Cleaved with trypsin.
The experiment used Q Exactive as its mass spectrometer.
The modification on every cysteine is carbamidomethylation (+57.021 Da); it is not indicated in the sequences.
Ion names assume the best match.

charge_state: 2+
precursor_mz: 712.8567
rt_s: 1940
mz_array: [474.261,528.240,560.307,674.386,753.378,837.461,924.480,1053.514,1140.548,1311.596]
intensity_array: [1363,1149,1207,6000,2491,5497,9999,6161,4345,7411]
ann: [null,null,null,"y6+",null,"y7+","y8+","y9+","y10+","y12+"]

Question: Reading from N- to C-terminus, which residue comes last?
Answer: R, arginine.

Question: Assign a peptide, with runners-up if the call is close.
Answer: IGNSESYGSELLR [99%]

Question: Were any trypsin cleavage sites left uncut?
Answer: Zero missed sites.

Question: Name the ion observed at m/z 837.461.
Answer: m/z 837.461 is identified as y7+, representing the last 7 residues (YGSELLR), charge 1+.